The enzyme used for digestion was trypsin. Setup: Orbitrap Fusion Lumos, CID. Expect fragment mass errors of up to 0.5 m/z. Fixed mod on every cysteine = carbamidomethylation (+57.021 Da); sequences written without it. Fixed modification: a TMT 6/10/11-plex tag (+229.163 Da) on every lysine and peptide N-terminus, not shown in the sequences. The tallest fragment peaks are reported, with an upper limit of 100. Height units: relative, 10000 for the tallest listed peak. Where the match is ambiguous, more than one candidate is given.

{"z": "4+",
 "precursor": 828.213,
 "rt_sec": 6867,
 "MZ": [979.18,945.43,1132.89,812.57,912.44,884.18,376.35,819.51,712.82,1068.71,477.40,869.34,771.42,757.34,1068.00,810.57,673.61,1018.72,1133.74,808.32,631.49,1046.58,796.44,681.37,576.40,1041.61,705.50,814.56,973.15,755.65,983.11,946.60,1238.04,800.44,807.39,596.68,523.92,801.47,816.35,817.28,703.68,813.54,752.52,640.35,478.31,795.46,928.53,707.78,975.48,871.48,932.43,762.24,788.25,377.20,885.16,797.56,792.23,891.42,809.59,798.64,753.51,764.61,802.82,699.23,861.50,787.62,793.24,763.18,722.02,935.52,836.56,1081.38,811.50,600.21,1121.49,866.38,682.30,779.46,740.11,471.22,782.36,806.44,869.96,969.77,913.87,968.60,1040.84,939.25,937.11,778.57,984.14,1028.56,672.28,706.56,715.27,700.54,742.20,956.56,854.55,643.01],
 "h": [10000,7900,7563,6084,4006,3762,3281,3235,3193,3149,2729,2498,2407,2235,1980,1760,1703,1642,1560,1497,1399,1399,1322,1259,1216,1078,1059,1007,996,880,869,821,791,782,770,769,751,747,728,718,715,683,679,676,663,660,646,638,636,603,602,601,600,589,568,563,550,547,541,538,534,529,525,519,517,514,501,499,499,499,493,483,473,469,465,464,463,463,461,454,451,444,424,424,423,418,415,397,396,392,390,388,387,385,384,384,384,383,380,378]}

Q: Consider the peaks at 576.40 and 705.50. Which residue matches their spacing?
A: The interval measures 129.10 and matches glutamate (E), residue mass 129.04.

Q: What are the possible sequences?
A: {"NKPQQNLQEDLPTAVEPLMEVTK": "almost certain"}

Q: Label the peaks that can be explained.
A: y1 +K = 376.35; y2 +T = 477.40; y3 +V = 576.40; y4 +E = 705.50; y5 +M = 836.56; y7 +PL = 1046.58; b11++ = 884.18; b13++ +PT = 983.11; b14++ +A = 1018.72; b15++ +V = 1068.00; b16++ +E = 1132.89; y5-NH3 = 819.51; y10++ or a2 = 673.61; y1 isotope = 377.20; y2 isotope = 478.31; y4 isotope = 706.56

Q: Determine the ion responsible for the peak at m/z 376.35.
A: m/z 376.35 = y1; the last residue (K), charge 1+.

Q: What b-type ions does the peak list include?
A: b11, b13, b14, b15 and b16.